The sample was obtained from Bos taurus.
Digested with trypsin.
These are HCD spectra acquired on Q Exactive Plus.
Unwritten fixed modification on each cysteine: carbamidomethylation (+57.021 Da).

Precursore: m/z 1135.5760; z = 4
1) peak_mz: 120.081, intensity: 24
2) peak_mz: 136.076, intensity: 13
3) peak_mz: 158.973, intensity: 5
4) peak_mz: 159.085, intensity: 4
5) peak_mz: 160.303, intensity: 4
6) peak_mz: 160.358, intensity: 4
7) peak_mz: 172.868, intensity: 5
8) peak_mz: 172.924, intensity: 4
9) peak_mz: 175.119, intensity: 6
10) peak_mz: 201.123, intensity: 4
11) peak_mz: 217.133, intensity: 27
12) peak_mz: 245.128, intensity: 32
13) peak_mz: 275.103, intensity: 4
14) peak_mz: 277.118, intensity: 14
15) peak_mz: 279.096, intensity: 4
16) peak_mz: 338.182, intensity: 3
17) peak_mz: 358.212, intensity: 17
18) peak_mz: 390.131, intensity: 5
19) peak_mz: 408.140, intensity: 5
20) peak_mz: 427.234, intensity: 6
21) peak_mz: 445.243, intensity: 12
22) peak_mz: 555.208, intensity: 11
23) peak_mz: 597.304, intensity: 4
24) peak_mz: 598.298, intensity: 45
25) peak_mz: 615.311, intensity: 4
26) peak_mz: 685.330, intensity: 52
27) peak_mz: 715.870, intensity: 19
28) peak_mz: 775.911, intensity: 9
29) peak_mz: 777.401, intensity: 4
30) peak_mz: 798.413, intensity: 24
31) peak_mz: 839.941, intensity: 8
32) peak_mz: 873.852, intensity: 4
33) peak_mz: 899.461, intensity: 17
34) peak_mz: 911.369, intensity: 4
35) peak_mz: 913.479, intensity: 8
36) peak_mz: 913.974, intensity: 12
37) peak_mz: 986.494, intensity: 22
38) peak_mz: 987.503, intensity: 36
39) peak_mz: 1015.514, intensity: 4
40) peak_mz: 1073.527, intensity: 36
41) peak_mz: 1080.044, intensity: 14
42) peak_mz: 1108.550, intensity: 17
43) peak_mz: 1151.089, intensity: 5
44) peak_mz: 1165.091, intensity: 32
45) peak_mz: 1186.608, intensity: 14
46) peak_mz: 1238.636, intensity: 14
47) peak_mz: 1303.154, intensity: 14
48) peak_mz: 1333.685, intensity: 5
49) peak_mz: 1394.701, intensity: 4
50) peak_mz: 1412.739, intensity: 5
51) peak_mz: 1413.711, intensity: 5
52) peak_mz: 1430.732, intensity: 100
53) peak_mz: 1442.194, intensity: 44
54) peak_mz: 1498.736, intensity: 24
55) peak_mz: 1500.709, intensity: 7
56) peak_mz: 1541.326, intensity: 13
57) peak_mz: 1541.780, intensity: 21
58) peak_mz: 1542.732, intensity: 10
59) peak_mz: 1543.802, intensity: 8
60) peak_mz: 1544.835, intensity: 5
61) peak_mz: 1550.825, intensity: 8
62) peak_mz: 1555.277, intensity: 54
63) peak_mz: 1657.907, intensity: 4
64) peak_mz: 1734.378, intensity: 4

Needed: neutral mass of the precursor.
4538.275 Da, calculated as (m/z − 1.00728) × 4.

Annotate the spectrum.
175.119 = y1 +R, 338.182 = y2 +Y, 598.298 = y4 +PY, 685.330 = y5 +S, 798.413 = y6 +I, 899.461 = y7 +T, 986.494 = y8 +S, 1073.527 = y9 +S, 1186.608 = y10 +L, 1333.685 = y11 +F, 1430.732 = y12 +P, 715.870 = y12++, 1543.802 = y13 +L, 1550.825 = b13, 775.911 = b13++, 839.941 = b14++ +Q, 913.479 = b15++ +F, 1015.514 = b17++ +FG, 1080.044 = b18++ +E, 1108.550 = b19++ +G, 1165.091 = b20++ +L, 1238.636 = b21++ +F, 1303.154 = b22++ +E, 1442.194 = b24++ +YD, 1498.736 = b25++ +L, 1555.277 = b26++ +L, 1413.711 = y12-NH3, 201.123 = int. LS, 217.133 = int. PF-CO, 245.128 = int. PF, 277.118 = int. FE, 279.096 = int. YD, 358.212 = int. LPF, 390.131 = int. EYD-H2O, 408.140 = int. EYD, 445.243 = int. PFLS, 555.208 = int. FEYD, 120.081 = immonium F, 136.076 = immonium Y, 913.974 = b15++ 13C

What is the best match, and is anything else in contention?
RTLGPFYPSRLFDQFFGEGLFEYDLLPFLSSTISPYYR [high]

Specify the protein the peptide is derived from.
Alpha-crystallin A chain (CRYAA, P02470), residues 12 to 49.

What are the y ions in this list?
y1, y2, y4, y5, y6, y7, y8, y9, y10, y11, y12 and y13.

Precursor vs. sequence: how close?
m/z calculated: 1135.5730. Resulting error: +2.7 ppm.